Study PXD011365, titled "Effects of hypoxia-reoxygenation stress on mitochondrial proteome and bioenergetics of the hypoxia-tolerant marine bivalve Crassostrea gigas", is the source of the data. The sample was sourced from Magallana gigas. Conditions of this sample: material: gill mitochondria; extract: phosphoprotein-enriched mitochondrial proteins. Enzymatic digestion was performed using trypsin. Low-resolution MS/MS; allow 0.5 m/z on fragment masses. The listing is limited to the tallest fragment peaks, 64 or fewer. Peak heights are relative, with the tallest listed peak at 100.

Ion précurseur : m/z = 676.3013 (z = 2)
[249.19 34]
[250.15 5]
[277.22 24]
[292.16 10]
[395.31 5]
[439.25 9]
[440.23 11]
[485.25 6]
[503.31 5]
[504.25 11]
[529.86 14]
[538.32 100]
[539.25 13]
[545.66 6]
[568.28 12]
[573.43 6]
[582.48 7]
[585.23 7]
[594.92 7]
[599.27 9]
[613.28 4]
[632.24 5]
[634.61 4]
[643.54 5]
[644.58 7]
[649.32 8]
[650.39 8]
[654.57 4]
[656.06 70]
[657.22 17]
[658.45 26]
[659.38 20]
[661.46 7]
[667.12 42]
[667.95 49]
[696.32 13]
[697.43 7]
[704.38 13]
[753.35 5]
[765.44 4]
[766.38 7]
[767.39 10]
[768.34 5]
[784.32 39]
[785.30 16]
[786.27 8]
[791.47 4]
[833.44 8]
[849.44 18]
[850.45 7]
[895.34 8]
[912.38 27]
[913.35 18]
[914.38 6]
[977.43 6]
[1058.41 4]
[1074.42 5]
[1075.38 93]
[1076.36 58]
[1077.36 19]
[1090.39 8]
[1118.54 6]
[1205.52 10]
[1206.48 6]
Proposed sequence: YIYQQGC(+57.02)YEK
Estimated confidence: almost certain, 99%
Modifications: carbamidomethylation on C7
Calculated mass: 1350.5914 Da
Mass error: -2.5 ppm
Neutral mass: 1350.588 Da
Order not shown by the fragments: Y8-E9
Fragment annotation: a2 (249.19); b2 (277.22); y3 (439.25); b3 (440.23); y8++ (538.32); b4 (568.28); y9++ (594.92); y4 (599.27); y5 (656.06); y5 iso1 (657.22); precursor-H2O++ (667.12); b5 (696.32); b5 iso1 (697.43); b6 (753.35); y6-H2O (766.38); y6 (784.32); y6 iso1 (785.30); y7 (912.38); y8 (1075.38); b9 (1205.52); b9 iso1 (1206.48)